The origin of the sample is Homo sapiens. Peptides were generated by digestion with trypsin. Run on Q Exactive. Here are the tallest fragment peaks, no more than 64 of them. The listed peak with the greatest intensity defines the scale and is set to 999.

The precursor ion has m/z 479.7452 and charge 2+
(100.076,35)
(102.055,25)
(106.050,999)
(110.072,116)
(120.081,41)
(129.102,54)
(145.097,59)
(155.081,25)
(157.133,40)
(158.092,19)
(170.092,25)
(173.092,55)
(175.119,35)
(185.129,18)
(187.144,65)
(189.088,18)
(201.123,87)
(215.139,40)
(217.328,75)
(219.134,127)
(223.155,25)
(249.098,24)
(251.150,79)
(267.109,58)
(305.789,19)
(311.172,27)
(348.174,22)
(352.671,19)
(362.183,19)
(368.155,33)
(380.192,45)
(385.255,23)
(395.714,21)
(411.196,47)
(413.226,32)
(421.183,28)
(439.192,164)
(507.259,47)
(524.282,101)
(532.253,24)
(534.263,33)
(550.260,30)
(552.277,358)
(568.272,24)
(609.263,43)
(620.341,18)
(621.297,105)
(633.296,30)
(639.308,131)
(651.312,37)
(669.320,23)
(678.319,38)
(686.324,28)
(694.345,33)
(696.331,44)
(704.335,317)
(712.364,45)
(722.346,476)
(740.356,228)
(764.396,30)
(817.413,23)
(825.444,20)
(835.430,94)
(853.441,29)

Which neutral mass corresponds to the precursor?
Neutral mass = 2 × (m/z − 1.00728) = 957.476 Da.

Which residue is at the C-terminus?
S (serine).

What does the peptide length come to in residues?
9 residues.

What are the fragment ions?
102.055 [immonium E] | 106.050 [y1] | 110.072 [immonium H] | 145.097 [a2] | 155.081 [b2-H2O] | 173.092 [b2] | 187.144 [internal TL-CO] | 189.088 [internal ST] | 201.123 [y2-H2O] | 215.139 [internal TL] | 219.134 [y2] | 223.155 [internal HL-CO] | 249.098 [internal EH-H2O] | 251.150 [internal HL] | 267.109 [internal EH] | 362.183 [internal EHL-H2O] | 368.155 [internal TEH] | 380.192 [internal EHL] | 411.196 [a4] | 421.183 [b4-H2O] | 439.192 [b4] | 524.282 [a5] | 534.263 [b5-H2O] | 552.277 [b5] | 621.297 [b6-H2O] | 639.308 [b6] | 712.364 [a7] | 722.346 [b7-H2O] | 740.356 [b7] | 825.444 [a8] | 835.430 [b8-H2O] | 853.441 [b8]

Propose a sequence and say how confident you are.
* ATEHLSTLS (prob. 0.99)